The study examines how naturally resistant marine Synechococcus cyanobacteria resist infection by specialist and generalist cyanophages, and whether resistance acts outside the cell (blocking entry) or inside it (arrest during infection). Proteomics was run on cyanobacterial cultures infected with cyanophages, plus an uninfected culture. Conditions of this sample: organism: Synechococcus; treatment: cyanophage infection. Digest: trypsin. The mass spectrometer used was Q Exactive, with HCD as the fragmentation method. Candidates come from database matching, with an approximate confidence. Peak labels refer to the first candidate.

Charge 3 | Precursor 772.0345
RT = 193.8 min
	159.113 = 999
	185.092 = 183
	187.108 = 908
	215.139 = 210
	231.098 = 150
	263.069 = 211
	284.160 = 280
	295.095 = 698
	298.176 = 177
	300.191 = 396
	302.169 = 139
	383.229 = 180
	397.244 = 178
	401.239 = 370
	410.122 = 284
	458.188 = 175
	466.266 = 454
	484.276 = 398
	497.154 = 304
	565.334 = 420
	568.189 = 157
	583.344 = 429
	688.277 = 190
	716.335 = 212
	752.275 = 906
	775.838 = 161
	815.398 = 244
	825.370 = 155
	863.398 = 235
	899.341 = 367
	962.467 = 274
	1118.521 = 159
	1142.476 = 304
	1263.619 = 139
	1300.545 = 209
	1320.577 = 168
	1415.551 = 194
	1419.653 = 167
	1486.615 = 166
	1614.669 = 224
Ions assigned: 159.113 [a2], 185.092 [int. PS], 187.108 [b2], 215.139 [int. IT], 231.098 [y2-CH4SO], 263.069 [int. DM(+15.99)], 284.160 [int. TTV-H2O], 295.095 [y2], 300.191 [b3], 302.169 [int. TTV], 383.229 [b4-H2O], 401.239 [b4], 410.122 [y3], 458.188 [int. PSASD], 484.276 [b5-H2O], 497.154 [y4], 568.189 [y5], 583.344 [b6-H2O], 688.277 [y7-CH4SO], 752.275 [y7], 899.341 [y8], 1142.476 [y10], 1300.545 [y12], 1486.615 [y14], 1614.669 [y16]
Shortlist:
#1 SVITTVVGAADSASRFPSASDM(+15.99)E [99%]
Molecular formula: C96H156N26O38S
Calculated mass: 2313.0795 Da
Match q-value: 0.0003
Measured neutral mass: 2313.082 Da
Specificity: one end was not made by the enzyme